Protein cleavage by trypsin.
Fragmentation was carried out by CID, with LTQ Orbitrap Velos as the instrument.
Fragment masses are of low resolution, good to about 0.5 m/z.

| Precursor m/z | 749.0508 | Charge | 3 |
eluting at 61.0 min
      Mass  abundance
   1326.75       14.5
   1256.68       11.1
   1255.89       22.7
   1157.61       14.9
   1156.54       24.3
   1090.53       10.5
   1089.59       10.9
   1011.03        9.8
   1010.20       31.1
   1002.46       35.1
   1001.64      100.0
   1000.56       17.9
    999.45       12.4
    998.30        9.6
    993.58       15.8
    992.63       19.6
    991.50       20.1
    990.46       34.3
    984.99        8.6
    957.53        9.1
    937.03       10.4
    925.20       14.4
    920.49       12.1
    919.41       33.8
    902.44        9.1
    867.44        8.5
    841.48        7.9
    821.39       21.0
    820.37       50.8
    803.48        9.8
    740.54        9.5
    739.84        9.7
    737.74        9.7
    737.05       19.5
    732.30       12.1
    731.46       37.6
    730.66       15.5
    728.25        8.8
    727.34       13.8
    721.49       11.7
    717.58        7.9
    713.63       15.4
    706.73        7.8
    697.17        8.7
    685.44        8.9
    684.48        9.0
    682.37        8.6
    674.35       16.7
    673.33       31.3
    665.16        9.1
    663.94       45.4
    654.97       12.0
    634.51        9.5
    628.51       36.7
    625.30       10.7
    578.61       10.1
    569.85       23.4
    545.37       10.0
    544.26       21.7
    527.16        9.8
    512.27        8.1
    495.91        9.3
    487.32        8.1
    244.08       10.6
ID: IIGIDLGTTNSAVAVM(+15.99)EGNEPK - firm, 99%
Theoretical neutral mass: 2244.1308 Da | Backbone bonds with an ion: 13 of 21 | Neutral mass: 2244.131 Da | Residues the ladder does not order: G3-I4, L6-G7, T8-A12, P21-K22
Annotation: b20 2+ (1001.64); y7 (820.37); b14 2+ (663.94); b13 2+ (628.51); y9 (990.46); y8 (919.41); y6 (673.33); y20 2+ (1010.20); b12 (1156.54); b12-H2O 2+ (569.85); y5 (544.26); y7 13C (821.39); y9 13C (991.50); y6 13C (674.35); b15 2+ (713.63); b12 13C (1157.61); b14 (1326.75); y18 2+ (925.20); y8 13C (920.49); b14-H2O 2+ (654.97); y10 (1089.59); y2 (244.08); b19 2+ (937.03); y5 13C (545.37); y9 2+ (495.91); y8-NH3 (902.44); b7 (682.37); y17 2+ (867.44); y4 (487.32); b5 (512.27)